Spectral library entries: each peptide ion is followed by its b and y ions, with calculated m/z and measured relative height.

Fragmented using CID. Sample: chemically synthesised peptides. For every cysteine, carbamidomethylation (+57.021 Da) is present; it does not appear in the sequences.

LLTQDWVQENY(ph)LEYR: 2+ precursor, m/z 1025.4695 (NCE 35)
328.223 2 b3
338.182 18 y2
456.282 3 b4
467.225 19 y3
571.309 14 b5
580.309 25 y4
597.745 3 y8^2+
647.279 2 y9^2+
740.319 11 y10^2+
757.388 15 b6
797.832 4 y11^2+
823.339 23 y5
856.456 33 b7
861.862 14 y12^2+
912.385 70 y13^2+
937.382 55 y6
968.927 9 y14^2+
984.515 19 b8
1066.424 24 y7
1113.557 12 b9
1194.483 43 y8
1227.600 7 b10
1293.551 100 y9
1470.630 16 b11
1479.630 65 y10
1583.714 11 b12
1594.657 41 y11
1712.757 13 b13
1823.764 2 y13
1875.820 6 b14

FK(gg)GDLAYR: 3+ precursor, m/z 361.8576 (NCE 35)
169.595 3 y2^2+
175.119 3 y1
205.113 14 y3^2+
261.655 7 y4^2+
281.635 7 b4^2+
338.182 100 y2
347.680 3 y6^2+
373.695 22 b6^2+
390.214 3 b2
409.219 44 y3
468.749 2 y7^2+
522.303 4 y4
562.262 8 b4
675.346 17 b5
746.383 1 b6

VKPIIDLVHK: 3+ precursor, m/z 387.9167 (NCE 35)
147.113 1 y1
228.171 7 b2
248.666 6 y4^2+
284.172 1 y2
306.179 2 y5^2+
333.713 3 b6^2+
438.307 2 b4
439.789 2 b8^2+
467.790 100 y8^2+
496.324 3 y4
508.319 2 b9^2+
531.837 4 y9^2+
611.351 7 y5
666.419 3 b6
724.435 5 y6

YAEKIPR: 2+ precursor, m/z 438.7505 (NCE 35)
175.119 14 y1
235.108 57 b2
257.179 6 y4^2+
272.172 75 y2
303.168 1 b5^2+
321.700 23 y5^2+
351.695 1 b6^2+
357.219 84 y6^2+
364.150 21 b3
385.256 77 y3
492.245 10 b4
513.351 90 y4
605.329 20 b5
642.393 100 y5
702.382 2 b6
713.430 17 y6

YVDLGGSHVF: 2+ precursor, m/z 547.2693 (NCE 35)
166.086 18 y1
263.139 33 b2
265.155 5 y2
378.166 30 b3
402.214 6 y3
415.196 9 b8^2+
416.203 3 y8^2+
464.730 64 b9^2+
465.738 21 y9^2+
489.246 7 y4
491.250 30 b4
603.289 63 y6
605.293 4 b6
692.325 3 b7
716.373 15 y7
829.384 10 b8
831.400 100 y8
928.452 29 b9
930.468 3 y9

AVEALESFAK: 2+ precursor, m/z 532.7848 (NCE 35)
171.113 19 b2
218.150 8 y2
300.155 14 b3
347.692 3 y6^2+
365.218 21 y3
371.193 21 b4
447.732 30 y8^2+
452.250 39 y4
484.277 36 b5
497.266 7 y9^2+
581.293 63 y5
613.319 26 b6
694.377 44 y6
700.351 18 b7
765.414 50 y7
847.420 7 b8
894.457 100 y8
918.457 15 b9

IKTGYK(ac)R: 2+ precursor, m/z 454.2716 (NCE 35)
175.119 4 y1
242.186 31 b2
282.163 2 b5^2+
333.682 2 y5^2+
343.234 7 b3
345.224 4 y2
367.216 3 b6^2+
397.730 20 y6^2+
400.255 4 b4
508.288 5 y3
563.319 3 b5
565.309 21 y4
666.357 100 y5
733.424 3 b6
794.452 2 y6

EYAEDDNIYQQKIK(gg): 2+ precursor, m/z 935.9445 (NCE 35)
261.156 3 y1
293.113 1 b2
364.150 2 b3
374.240 27 y2
493.193 2 b4
502.335 40 y3
517.803 1 y7^2+
574.825 2 y8^2+
608.220 3 b5
630.393 22 y4
632.338 4 y9^2+
689.852 8 y10^2+
723.247 11 b6
749.328 1 b12^2+
754.373 11 y11^2+
758.452 34 y5
789.892 30 y12^2+
805.870 1 b13^2+
837.290 5 b7
871.423 9 y13^2+
921.515 100 y6
950.374 11 b8
1034.599 18 y7
1113.437 10 b9
1148.642 29 y8
1241.496 10 b10
1263.669 21 y9
1369.554 12 b11
1378.696 19 y10
1497.649 9 b12
1507.739 5 y11
1578.776 3 y12
1610.733 41 b13

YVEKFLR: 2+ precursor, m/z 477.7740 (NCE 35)
175.119 12 y1
263.139 20 b2
288.203 6 y2
346.708 9 y5^2+
392.182 7 b3
396.242 21 y6^2+
435.271 28 y3
520.277 2 b4
563.366 28 y4
667.345 3 b5
692.409 100 y5
780.429 4 b6
791.477 4 y6

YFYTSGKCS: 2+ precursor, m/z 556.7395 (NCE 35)
226.102 1 y4^2+
266.081 6 y2
311.139 41 b2
394.175 4 y3
401.674 3 y7^2+
424.203 2 b7^2+
451.197 29 y4
474.202 15 b3
475.208 6 y8^2+
504.218 29 b8^2+
538.229 66 y5
575.250 7 b4
639.277 40 y6
662.282 5 b5
719.304 2 b6
802.340 100 y7
847.398 8 b7
949.408 3 y8
1007.429 5 b8

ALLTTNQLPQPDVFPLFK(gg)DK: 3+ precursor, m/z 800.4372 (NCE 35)
262.140 2 y2
298.213 6 b3
382.719 1 y5^2+
399.260 8 b4
431.245 31 y6^2+
500.308 3 b5
504.278 28 y3
554.313 3 y8^2+
611.827 2 y9^2+
614.351 4 b6
651.346 18 y4
660.353 94 y10^2+
724.383 11 y11^2+
742.409 15 b7
764.430 12 y5
772.909 100 y12^2+
829.451 30 y13^2+
855.493 32 b8
861.483 75 y6
893.480 15 y14^2+
950.502 19 y15^2+
952.546 4 b9
1001.026 40 y16^2+
1008.551 30 y7
1051.549 96 y17^2+
1069.586 2 b18^2+
1080.605 27 b10
1107.620 23 y8
1127.099 4 b19^2+
1177.658 3 b11
1222.647 2 y9
1292.684 1 b12
1319.699 21 y10
1391.753 4 b13
1538.821 4 b14
1544.811 5 y12

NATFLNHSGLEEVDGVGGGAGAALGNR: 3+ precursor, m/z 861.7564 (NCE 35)
289.162 5 y2
346.183 25 y3
422.225 1 y10^2+
443.214 2 b8^2+
450.736 3 y11^2+
459.267 28 y4
500.270 3 y12^2+
528.781 5 y13^2+
530.305 34 y5
586.294 3 y14^2+
601.342 19 y6
635.829 2 y15^2+
657.310 12 b12^2+
658.363 66 y7
661.330 3 b6
700.350 3 y16^2+
706.844 11 b13^2+
729.400 14 y8
764.871 16 y17^2+
786.422 24 y9
792.868 17 b15^2+
798.389 3 b7
821.413 4 y18^2+
842.402 100 b16^2+
843.443 68 y10
849.924 28 y19^2+
870.913 6 b17^2+
885.421 3 b8
893.440 2 y20^2+
899.424 21 b18^2+
900.465 97 y11
927.935 20 b19^2+
961.969 2 y21^2+
963.453 76 b20^2+
991.964 33 b21^2+
999.533 5 y12
1018.991 17 y22^2+
1027.482 50 b22^2+
1055.527 17 b10
1056.554 14 y13
1063.001 67 b23^2+
1075.533 2 y23^2+
1119.543 91 b24^2+
1148.054 13 b25^2+
1149.067 34 y24^2+
1171.581 10 y14
1184.569 4 b11
1199.591 4 y25^2+
1205.075 13 b26^2+
1313.612 3 b12
1412.680 3 b13
1527.707 3 b14
1528.735 5 y17
1584.729 2 b15
1683.797 3 b16

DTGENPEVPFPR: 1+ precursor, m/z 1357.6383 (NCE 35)
516.293 6 y4
517.189 1 b5
615.361 24 y5
841.457 12 y7
842.353 4 b8
955.500 32 y8
1141.564 4 y10
1242.611 100 y11

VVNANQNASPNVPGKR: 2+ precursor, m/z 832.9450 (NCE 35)
303.214 1 y2
313.187 3 b3
360.235 3 y3
384.224 3 b4
457.288 100 y4
498.267 4 b5
520.286 1 y10^2+
556.357 8 y5
584.315 1 y11^2+
626.326 6 b6
641.337 7 y12^2+
670.399 3 y6
676.855 13 y13^2+
733.877 48 y14^2+
740.369 5 b7
745.889 2 b15^2+
767.452 88 y7
783.411 9 y15^2+
811.406 14 b8
854.484 43 y8
898.438 10 b9
925.521 21 y9
1039.564 28 y10
1109.533 4 b11
1167.623 11 y11
1208.602 35 b12
1281.666 14 y12
1352.703 3 y13
1466.746 2 y14
1490.771 2 b15